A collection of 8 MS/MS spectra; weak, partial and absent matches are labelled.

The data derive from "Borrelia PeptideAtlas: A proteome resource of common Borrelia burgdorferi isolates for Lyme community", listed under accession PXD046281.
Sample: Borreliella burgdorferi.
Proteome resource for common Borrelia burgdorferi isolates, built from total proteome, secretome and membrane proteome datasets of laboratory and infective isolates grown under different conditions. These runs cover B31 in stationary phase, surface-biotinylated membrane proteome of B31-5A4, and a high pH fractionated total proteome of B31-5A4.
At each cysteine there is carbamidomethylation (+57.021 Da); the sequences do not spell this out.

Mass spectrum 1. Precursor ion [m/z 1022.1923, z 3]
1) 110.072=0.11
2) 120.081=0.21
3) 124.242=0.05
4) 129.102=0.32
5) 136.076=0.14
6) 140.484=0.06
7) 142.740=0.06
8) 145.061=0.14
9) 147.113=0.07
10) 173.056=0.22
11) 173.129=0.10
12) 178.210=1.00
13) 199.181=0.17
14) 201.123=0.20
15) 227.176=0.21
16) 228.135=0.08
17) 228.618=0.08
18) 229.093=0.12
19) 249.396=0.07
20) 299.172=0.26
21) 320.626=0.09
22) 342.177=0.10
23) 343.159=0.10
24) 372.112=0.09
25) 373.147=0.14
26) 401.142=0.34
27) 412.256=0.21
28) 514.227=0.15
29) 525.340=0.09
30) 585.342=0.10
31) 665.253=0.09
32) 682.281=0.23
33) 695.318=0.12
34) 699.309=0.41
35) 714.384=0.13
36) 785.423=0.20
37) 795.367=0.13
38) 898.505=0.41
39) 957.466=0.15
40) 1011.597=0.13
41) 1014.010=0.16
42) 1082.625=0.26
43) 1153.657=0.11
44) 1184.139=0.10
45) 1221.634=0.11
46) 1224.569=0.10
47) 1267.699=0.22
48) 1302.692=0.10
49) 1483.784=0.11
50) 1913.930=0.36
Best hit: no peptide assigned
Observed mass: 3063.555 Da

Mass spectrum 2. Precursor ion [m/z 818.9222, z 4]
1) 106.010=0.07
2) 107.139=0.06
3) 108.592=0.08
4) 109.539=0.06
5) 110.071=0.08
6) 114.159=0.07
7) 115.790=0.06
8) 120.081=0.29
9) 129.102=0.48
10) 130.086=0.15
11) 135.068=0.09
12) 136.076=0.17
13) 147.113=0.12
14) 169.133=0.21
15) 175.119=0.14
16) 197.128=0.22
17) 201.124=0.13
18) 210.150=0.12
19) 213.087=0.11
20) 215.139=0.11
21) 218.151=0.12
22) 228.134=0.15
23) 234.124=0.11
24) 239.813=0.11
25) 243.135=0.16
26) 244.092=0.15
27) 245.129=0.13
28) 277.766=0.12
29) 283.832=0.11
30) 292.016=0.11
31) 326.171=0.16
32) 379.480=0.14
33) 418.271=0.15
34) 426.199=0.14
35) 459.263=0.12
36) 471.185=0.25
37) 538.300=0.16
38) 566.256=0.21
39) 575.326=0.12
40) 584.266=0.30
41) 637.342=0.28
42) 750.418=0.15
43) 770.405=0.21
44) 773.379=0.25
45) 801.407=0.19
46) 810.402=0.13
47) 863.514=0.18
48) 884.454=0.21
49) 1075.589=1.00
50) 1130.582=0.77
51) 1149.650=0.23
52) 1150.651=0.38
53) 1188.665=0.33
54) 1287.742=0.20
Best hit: unassigned
Observed mass: 3271.660 Da

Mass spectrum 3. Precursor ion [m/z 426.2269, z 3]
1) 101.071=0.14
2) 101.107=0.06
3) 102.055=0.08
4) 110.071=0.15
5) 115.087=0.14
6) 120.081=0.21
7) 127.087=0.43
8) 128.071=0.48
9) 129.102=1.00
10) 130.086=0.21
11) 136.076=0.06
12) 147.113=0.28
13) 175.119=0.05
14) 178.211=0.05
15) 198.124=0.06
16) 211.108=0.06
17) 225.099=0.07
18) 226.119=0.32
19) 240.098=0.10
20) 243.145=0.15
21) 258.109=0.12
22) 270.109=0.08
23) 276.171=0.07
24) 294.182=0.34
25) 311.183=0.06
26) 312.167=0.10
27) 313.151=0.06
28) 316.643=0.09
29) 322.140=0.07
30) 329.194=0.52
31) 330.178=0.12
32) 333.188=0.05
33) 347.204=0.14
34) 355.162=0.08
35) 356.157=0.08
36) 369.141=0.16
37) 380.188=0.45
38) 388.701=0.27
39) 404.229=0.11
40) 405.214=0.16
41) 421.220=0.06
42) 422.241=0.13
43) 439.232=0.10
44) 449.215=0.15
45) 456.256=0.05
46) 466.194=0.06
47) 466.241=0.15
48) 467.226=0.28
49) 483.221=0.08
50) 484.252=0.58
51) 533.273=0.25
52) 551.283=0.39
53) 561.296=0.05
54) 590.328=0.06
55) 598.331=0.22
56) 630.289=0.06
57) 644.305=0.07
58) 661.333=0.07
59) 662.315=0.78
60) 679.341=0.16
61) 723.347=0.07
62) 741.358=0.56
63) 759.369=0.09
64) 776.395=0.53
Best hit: unassigned
Observed mass: 1275.659 Da

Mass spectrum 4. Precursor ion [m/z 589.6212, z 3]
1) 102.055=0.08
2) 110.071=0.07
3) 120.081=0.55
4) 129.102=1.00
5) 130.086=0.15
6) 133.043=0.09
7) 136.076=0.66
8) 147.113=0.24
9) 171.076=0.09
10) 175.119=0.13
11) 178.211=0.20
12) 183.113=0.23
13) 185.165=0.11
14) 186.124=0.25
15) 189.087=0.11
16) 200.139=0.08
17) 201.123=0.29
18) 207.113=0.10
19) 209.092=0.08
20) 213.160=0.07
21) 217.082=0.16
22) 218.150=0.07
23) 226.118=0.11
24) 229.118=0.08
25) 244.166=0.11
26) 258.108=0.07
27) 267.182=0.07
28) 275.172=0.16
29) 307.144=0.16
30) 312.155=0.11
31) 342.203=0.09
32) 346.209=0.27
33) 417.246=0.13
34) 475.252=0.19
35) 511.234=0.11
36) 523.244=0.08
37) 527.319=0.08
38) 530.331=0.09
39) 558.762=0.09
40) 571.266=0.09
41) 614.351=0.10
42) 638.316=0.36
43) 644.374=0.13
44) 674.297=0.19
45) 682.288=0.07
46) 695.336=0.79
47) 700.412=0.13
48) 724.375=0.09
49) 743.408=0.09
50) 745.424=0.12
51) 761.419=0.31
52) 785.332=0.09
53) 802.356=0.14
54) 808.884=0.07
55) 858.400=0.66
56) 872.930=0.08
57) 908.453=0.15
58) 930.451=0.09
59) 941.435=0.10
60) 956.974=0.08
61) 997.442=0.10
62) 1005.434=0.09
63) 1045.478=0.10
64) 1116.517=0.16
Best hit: GKVLESFM(+15.99)YGYEAGAK at M+1 [99%]
Share of listed intensity explained: 66% | Observed mass: 1765.842 Da (M+1 peak) | Order not fixed by the main ion series: G1-K2, V3-E5
Peak identities:
129.102,y(1)-H2O
695.336,y(7)
858.400,y(8)
136.076,imm(Y)
120.081,imm(F)
638.316,y(6)
761.419,b(7)
201.123,y(2)-NH3
346.209,y(4)
186.124,b(2)
147.113,y(1)
475.252,y(5)
275.172,y(3)
217.082,int. ES
130.086,y(1)-NH3
908.453,b(8)
189.087,int. ES-CO
185.165,int. VL-CO
614.351,b(6)
941.435,y(9)-CH4SO
1005.434,y(9)
743.408,b(7)-H2O
342.203,int. VLE
102.055,imm(E)
200.139,y(2)-H2O
527.319,b(5)
258.108,int. EAG
267.182,b(3)-H2O
218.150,y(2)
213.160,int. VL

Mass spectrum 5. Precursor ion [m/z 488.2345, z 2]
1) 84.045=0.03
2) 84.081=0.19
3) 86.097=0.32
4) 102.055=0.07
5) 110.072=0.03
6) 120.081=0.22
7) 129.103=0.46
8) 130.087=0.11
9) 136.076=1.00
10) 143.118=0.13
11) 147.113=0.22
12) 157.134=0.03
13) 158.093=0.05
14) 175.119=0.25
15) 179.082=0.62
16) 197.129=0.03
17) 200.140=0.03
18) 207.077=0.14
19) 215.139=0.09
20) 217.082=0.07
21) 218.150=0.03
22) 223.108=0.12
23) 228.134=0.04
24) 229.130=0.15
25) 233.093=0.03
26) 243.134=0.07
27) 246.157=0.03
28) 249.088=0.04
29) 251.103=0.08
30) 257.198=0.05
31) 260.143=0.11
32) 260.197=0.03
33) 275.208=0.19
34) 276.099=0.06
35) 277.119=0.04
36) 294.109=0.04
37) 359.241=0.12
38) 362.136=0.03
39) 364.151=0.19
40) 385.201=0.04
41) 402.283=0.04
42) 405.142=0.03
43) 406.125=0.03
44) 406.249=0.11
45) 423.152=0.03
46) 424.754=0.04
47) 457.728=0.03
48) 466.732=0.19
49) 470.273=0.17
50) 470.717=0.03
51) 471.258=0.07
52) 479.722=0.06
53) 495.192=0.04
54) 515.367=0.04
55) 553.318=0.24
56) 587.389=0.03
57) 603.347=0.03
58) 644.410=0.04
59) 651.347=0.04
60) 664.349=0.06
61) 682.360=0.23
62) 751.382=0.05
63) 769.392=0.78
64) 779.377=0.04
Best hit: (+42.01)-YSEFMKK at M+1 [90%]
Share of listed intensity explained: 56% | Observed mass: 974.454 Da (M+1 peak) | Order not fixed by the main ion series: none
Peak identities:
136.076,imm(Y)
769.392,y(6)
129.103,y(1)-H2O
553.318,y(4)
682.360,y(5)
120.081,imm(F)
147.113,y(1)
84.081,imm(K-NH3)
364.151,int. SEF
275.208,y(2)
260.143,int. MK
406.249,y(3)
130.087,y(1)-NH3
217.082,int. SE
102.055,imm(E)
664.349,y(5)-H2O
751.382,y(6)-H2O
257.198,y(2)-H2O
495.192,int. SEFM
385.201,y(6)(2+)
277.119,int. EF
84.045,imm(E-H2O)

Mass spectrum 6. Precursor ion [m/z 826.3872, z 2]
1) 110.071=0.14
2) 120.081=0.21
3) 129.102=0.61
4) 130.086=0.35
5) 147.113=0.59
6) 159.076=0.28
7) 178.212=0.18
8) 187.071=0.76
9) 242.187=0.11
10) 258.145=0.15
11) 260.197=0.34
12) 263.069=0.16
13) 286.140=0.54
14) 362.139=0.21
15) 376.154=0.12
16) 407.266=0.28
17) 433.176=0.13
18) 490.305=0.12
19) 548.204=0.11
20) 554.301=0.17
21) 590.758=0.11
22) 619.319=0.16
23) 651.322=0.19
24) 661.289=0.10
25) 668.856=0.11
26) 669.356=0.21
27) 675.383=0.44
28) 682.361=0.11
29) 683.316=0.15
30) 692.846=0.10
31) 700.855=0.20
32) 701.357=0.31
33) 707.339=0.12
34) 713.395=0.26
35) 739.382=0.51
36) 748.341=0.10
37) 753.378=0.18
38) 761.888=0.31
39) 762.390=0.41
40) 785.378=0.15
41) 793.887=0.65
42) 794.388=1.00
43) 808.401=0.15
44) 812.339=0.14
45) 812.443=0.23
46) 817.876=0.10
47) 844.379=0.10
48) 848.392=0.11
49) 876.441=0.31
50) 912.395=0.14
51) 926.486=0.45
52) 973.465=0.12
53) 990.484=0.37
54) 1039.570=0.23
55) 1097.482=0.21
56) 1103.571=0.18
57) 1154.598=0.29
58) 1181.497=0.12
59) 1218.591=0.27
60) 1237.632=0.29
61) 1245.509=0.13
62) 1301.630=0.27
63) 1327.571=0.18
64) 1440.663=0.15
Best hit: GEVM(+15.99)DLNHGQM(+15.99)FLK at M+1 [99%]
Share of listed intensity explained: 74% | Observed mass: 1650.760 Da (M+1 peak) | Order not fixed by the main ion series: G1-E2
Peak identities:
794.388,parent-CH4SO(2+) iso1
187.071,b(2)
793.887,parent-CH4SO(2+)
129.102,y(1)-H2O
147.113,y(1)
286.140,b(3)
739.382,y(6)
926.486,y(8)-CH4SO
675.383,y(6)-CH4SO
990.484,y(8)
130.086,y(1)-NH3
260.197,y(2)
876.441,y(7)
1154.598,y(10)-CH4SO
407.266,y(3)
159.076,a(2)
1218.591,y(10)
1301.630,y(11)-CH4SO
1039.570,y(9)-CH4SO
812.443,y(7)-CH4SO
120.081,imm(F)
362.139,int. VM(+15.99)D
651.322,y(11)-CH4SO(2+)
1103.571,y(9)
1327.571,b(12)-CH4SO
554.301,y(4)
263.069,int. M(+15.99)D
683.316,y(11)(2+)
1440.663,b(13)-CH4SO
258.145,a(3)
912.395,b(8)
110.071,imm(H)
433.176,b(4)
973.465,y(8)-NH3
376.154,int. EVM(+15.99)
490.305,y(4)-CH4SO
848.392,b(8)-CH4SO
242.187,y(2)-H2O
548.204,b(5)
682.361,y(5)
661.289,b(6)

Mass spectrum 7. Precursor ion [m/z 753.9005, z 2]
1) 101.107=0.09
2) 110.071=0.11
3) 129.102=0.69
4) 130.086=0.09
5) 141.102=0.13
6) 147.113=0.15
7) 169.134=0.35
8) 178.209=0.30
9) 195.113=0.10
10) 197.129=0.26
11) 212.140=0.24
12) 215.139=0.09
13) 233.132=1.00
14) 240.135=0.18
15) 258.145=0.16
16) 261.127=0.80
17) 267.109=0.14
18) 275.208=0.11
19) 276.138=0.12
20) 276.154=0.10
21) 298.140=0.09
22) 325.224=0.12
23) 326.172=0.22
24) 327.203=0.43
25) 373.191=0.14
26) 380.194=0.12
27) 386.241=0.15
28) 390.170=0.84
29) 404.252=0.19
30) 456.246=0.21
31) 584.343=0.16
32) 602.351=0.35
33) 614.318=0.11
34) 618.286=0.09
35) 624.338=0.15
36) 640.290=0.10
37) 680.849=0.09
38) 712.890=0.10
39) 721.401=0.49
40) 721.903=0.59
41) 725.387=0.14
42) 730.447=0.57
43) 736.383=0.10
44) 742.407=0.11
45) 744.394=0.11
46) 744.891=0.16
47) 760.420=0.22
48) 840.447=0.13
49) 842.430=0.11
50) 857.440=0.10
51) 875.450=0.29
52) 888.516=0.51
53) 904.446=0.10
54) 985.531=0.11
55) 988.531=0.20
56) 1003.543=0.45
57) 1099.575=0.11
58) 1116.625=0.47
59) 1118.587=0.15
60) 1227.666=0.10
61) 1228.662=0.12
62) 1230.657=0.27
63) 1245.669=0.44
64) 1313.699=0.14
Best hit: unknown
Observed mass: 1505.786 Da

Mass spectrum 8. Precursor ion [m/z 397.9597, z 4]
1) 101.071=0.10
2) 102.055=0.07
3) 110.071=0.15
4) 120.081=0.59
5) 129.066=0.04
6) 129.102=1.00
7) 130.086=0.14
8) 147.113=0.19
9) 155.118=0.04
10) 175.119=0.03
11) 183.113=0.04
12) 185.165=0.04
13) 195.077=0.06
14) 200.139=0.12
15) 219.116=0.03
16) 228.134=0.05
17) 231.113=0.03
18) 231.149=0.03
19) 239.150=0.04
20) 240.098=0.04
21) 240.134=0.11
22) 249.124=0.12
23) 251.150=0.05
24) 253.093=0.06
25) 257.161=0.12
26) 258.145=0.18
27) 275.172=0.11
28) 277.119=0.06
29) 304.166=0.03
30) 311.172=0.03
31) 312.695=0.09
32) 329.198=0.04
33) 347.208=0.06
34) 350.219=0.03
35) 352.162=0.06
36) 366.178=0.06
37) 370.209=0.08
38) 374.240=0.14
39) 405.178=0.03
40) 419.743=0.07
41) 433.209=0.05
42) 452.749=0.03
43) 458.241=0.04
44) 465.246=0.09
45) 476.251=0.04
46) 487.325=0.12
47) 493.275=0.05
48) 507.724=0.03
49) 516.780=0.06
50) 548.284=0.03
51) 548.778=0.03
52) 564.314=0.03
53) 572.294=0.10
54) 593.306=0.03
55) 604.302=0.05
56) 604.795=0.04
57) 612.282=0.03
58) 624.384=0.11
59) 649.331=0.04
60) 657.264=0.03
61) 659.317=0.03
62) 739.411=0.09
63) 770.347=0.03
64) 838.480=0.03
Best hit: AKFEQM(+15.99)VDHLVQK [99%]
Share of listed intensity explained: 79% | Observed mass: 1587.810 Da | Order not fixed by the main ion series: A1-K2, Q5-M6
Peak identities:
129.102,y(1)-H2O
120.081,imm(F)
147.113,y(1)
258.145,y(2)-NH3
110.071,imm(H)
374.240,y(3)
130.086,y(1)-NH3
249.124,int. FE-CO
257.161,y(2)-H2O
200.139,b(2)
487.325,y(4)
624.384,y(5)
275.172,y(2)
101.071,imm(Q)
739.411,y(6)
312.695,y(5)(2+)
465.246,int. VDHL
370.209,y(6)(2+)
419.743,y(7)(2+)
102.055,imm(E)
366.178,int. DHL
253.093,int. DH
352.162,int. VDH
277.119,int. FE
347.208,b(3)
228.134,int. VQ
251.150,int. HL
183.113,b(2)-NH3
329.198,b(3)-H2O
476.251,b(4)
458.241,b(4)-H2O
838.480,y(7)
548.284,y(9)-H2O(2+)
405.178,int. FEQ
548.778,y(9)-NH3(2+)
350.219,int. HLV